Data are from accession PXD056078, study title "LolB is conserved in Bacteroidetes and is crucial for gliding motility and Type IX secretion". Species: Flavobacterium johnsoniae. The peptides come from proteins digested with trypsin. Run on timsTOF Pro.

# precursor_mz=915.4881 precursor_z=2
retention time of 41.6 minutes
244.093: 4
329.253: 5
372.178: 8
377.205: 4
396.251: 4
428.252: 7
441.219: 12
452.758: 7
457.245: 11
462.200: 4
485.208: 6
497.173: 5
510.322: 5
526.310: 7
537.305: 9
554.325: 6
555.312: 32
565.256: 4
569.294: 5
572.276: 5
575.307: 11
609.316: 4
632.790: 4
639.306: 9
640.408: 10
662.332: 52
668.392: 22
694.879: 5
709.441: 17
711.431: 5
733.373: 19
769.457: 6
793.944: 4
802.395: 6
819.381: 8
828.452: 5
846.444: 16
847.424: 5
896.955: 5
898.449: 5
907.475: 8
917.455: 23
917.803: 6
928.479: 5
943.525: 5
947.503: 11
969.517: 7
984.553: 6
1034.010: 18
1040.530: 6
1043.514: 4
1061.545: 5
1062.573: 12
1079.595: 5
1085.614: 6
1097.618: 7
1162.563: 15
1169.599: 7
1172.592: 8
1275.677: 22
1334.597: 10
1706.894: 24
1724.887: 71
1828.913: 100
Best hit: GGQ[Deamidated]VVLLTNTLASPTTEK, 0.90
Modifications: deamidation on Q3 | Chemical formula: C79H136N20O29 | Share of listed intensity explained: 32% | Backbone bonds with an ion: 11 of 17 | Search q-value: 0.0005 | Protein: Quinol:cytochrome c oxidoreductase iron-sulfur protein (SAMN05444388_101280, A0A1M5G6W1) | Species: Flavobacterium johnsoniae | Observed mass: 1828.962 Da
Peak assignments:
377.21 → y3
575.31 → y5
662.33 → y6
733.37 → y7
846.44 → y8
947.50 → y9
1061.55 → y10
1275.68 → y12
694.88 → y13^2
793.94 → y15^2
244.09 → b3
555.31 → b6
668.39 → b7
769.46 → b8
984.55 → b10
1097.62 → b11
828.45 → y8-H2O
537.31 → b6-H2O
1079.60 → b11-H2O